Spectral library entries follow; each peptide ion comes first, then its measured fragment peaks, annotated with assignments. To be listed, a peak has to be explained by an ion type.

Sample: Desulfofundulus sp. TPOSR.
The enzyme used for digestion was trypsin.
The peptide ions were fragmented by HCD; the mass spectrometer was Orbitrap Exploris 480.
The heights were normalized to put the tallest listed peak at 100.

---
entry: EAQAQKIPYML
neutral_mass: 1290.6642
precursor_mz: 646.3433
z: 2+
mz_array: [101.071, 104.053, 132.103, 173.094, 183.078, 200.103, 201.089, 233.129, 257.162, 261.125, 263.144, 311.137, 329.150, 370.246, 382.173, 392.165, 400.186, 424.741, 426.205, 433.744, 441.285, 510.236, 523.261, 528.244, 628.350, 636.351, 656.345, 751.415, 764.439, 769.424, 892.505, 963.539, 1011.540, 1029.545]
intensity_array: [61, 100, 32, 20, 22, 27, 10, 51, 19, 67, 78, 67, 25, 11, 32, 35, 15, 10, 11, 10, 27, 20, 90, 17, 9, 14, 14, 95, 20, 88, 11, 16, 34, 46]
assignment: ["immonium Q", "immonium M", "y1", "a2", "b2-H2O", "int AQ", "b2", "int PY-CO", "int QK", "int PY", "y2", "b3-H2O", "b3", "int QKI", "b4-H2O", "int PYM", "b4", "b8-H2O++", "y3", "b8++", "int AQKI", "b5-H2O", "y4", "b5", "a6", "y5", "b6", "b7-H2O", "y6", "b7", "y7", "y8", "b9-H2O", "b9"]
Estimated probability: 0.99